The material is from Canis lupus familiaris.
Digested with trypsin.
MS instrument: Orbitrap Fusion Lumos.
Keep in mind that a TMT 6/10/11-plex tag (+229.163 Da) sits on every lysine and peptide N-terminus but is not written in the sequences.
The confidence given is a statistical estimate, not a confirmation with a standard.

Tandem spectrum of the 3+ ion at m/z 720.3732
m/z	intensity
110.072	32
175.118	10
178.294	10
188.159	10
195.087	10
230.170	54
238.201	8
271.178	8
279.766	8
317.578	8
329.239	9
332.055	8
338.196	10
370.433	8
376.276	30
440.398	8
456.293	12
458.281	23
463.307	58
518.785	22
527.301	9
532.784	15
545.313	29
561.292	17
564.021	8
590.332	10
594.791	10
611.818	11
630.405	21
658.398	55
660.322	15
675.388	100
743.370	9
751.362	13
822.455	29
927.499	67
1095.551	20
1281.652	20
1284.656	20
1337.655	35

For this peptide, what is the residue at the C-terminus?
Lysine [K].

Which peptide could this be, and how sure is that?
{"VESLPGDHGTDFPDSK": "99%"}

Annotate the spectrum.
110.07 H immonium, 195.09 int HG, 230.17 cleaved tag, 329.24 b1, 338.20 y4²⁺, 376.28 y1, 458.28 b2, 463.31 y2, 527.30 b3-H2O, 532.78 b8²⁺, 545.31 b3, 561.29 b9²⁺, 611.82 b10²⁺, 630.41 a4, 658.40 b4, 660.32 b11-H2O²⁺, 675.39 y4, 751.36 y12²⁺, 822.46 y5, 927.50 b7, 1095.55 y8, 1337.66 b11